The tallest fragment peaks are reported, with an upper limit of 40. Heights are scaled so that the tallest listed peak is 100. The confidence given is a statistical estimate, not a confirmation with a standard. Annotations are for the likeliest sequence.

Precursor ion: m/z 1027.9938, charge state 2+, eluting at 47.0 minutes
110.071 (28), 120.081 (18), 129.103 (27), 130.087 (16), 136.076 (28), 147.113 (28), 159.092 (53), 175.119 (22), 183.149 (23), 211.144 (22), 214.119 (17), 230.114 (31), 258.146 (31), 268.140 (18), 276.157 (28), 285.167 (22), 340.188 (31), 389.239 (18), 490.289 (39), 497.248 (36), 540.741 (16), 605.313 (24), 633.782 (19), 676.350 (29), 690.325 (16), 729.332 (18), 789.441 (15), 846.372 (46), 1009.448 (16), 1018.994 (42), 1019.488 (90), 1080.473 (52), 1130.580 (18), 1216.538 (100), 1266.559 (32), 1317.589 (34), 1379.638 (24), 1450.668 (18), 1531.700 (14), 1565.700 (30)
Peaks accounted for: 147.113 = y1, 276.157 = y2, 389.239 = y3, 490.289 = y4, 605.313 = y5, 676.350 = y6, 789.441 = y7, 285.167 = b2, 497.248 = b4, 846.372 = b7, 1009.448 = b8, 1080.473 = b9, 540.741 = b9 2+, 1266.559 = b10, 633.782 = b10 2+, 1379.638 = b11, 690.325 = b11 2+, 1450.668 = b12, 1565.700 = b13, 129.103 = y1-H2O, 130.087 = y1-NH3, 258.146 = y2-H2O, 268.140 = b2-NH3, 1018.994 = precursor-H2O 2+, 1019.488 = precursor-NH3 2+, 136.076 = imm Y, 159.092 = imm W
Match: QRPDAYDYAWLADTLEK [confident]
PTMs: none
Elemental formula: C93H135N23O30

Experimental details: Enzyme used for proteolysis: trypsin. The instrument was Q Exactive.